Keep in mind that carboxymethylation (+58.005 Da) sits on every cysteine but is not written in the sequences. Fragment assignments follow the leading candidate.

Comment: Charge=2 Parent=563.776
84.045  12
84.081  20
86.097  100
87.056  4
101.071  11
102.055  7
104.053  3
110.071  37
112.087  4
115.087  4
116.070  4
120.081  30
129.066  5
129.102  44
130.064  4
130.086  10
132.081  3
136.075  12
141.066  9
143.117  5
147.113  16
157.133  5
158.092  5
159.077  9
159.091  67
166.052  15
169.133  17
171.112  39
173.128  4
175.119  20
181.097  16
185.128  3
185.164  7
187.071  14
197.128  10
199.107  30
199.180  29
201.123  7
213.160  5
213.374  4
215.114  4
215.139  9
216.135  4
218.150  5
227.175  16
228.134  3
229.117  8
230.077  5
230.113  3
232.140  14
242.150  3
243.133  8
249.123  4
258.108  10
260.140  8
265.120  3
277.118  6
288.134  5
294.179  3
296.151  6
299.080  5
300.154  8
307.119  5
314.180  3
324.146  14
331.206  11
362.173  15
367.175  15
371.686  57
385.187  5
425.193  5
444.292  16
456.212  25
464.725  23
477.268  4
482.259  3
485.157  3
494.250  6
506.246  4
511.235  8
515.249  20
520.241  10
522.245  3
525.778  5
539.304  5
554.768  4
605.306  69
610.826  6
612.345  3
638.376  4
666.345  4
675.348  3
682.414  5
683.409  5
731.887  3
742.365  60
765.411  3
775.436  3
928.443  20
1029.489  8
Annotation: y1 +R = 175.119, y2 +G = 232.140, y3 +V = 331.206, y4 +I = 444.292, y5 +C = 605.306, y6 +H = 742.365, y6^2 = 371.686, y7 +W = 928.443, y7^2 = 464.725, y8 +T = 1029.489, y8^2 = 515.249, b2 +PT = 199.107, b3 +W = 385.187, b4 +H = 522.245, y1-17 = 158.092, y2-17 = 215.114, y3-17 = 314.180, y7-17^2 = 456.212, y8-18^2 = 506.246, b2-18 = 181.097, b3-18 = 367.175, a2 = 171.112, a4 = 494.250, precursor-18^2 = 554.768, IV-28 internal = 185.164, IV internal = 213.160, TW-28 internal = 260.140, TW internal = 288.134, WH-28 internal = 296.151, HC internal = 299.080, WH internal = 324.146, TWH internal = 425.193, WHC internal = 485.157, HCIV internal = 511.235, imm L/I = 86.097, imm H = 110.071, imm R-17 = 112.087, imm W = 159.091
Rank 1: PTWHCIVGR, probability 99%
Monoisotopic mass: 1125.5389 Da
Intensity explained: 60%
Bonds covered: 8 of 8
Precursor neutral mass: 1125.537 Da
Specificity: one end was not made by the enzyme
Order taken from the database: none

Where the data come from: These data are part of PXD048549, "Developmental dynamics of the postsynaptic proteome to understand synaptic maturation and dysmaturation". Organisms in this study: Callithrix jacchus and Mus musculus. Experimental condition: health: normal; time: adult; extract: postsynaptic density fraction. Digestion enzyme: trypsin. Mass spectrometer: Q Exactive HF-X. Fragmentation method: HCD.